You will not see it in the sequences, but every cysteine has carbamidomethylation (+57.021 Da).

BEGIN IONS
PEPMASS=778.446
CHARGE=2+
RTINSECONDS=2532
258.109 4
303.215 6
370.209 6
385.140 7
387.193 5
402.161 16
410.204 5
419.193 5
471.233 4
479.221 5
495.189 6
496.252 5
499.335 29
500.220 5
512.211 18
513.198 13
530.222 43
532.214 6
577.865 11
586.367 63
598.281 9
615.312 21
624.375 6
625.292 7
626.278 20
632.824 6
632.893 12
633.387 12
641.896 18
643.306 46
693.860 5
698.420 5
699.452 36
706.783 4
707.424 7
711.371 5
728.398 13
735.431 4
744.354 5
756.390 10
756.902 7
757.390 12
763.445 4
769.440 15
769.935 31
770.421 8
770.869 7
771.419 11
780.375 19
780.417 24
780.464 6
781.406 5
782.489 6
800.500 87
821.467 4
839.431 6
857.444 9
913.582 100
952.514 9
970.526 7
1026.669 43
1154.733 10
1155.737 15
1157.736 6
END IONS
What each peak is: 303.22 [y2 +KR]; 499.34 [y4 +PV]; 586.37 [y5 +S]; 699.45 [y6 +L]; 800.50 [y7 +T]; 913.58 [y8 +L]; 1026.67 [y9 +I]; 1154.73 [y10 +Q]; 577.87 [y10^2]; 641.90 [y11^2 +Q]; 402.16 [b4]; 530.22 [b5 +Q]; 643.31 [b6 +I]; 756.39 [b7 +L]; 857.44 [b8 +T]; 970.53 [b9 +L]; 782.49 [y7-H2O]; 632.89 [y11-H2O^2]; 633.39 [y11-NH3^2]; 385.14 [b4-NH3]; 512.21 [b5-H2O]; 513.20 [b5-NH3]; 625.29 [b6-H2O]; 626.28 [b6-NH3]; 839.43 [b8-H2O]; 952.51 [b9-H2O]; 615.31 [a6]; 728.40 [a7]; 769.44 [prec-H2O^2]; 769.94 [prec-NH3^2]; 258.11 [internal EQ]; 370.21 [internal QQI]
Candidate sequences:
- SGEQQILTLSPVKR, 0.99
PTMs: none | Elemental formula: C67H118N20O22 | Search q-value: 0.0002 | Residues whose order the peaks leave open: S1-E3, P11-V12, K13-R14

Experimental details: The sample is from Adineta vaga. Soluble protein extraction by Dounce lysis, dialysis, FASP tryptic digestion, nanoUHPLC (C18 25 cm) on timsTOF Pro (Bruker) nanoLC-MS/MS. Recorded for this sample: material: whole animal soluble protein extract. The protease here was trypsin. Spectra from timsTOF Pro.